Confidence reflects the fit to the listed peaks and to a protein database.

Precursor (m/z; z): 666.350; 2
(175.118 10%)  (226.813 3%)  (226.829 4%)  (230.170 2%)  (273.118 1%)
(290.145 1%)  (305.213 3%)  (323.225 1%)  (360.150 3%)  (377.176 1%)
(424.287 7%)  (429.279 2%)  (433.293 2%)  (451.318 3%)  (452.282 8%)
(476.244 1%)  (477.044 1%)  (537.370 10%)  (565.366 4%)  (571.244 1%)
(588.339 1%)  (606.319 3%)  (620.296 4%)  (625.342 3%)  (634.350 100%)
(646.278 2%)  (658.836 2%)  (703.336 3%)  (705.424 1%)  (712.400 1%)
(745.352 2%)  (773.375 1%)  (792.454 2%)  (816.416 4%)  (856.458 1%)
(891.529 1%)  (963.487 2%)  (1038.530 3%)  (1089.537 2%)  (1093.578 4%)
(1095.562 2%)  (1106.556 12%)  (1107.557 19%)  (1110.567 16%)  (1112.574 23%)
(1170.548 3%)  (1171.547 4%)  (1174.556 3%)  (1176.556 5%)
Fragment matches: 175.118 y1, 290.145 y2, 377.176 y3, 476.244 y4, 620.296 y6, 452.282 b1, 565.366 b2, 712.400 b3, 856.458 b5, 273.118 y2-NH3, 360.150 y3-NH3, 703.336 y7-CH4SO, 816.416 y8-CH4SO, 705.424 b4-CH4SO, 792.454 b5-CH4SO, 891.529 b6-CH4SO, 1093.578 b8-CH4SO, 424.287 a1, 537.370 a2, 634.350 precursor-CH4SO++, 305.213 whole tag
Proposed peptide: (tmtpro)-FIM(ox)GSVSDR
Assignment confidence: very strong, 99%
PTMs: a TMTpro tag on the N-terminus and oxidation on M3; Intensity explained: 58%; Observed mass: 1330.685 Da; Order taken from the database: G4-S5

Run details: For digestion, trypsin was used. Measured on Orbitrap Fusion Lumos.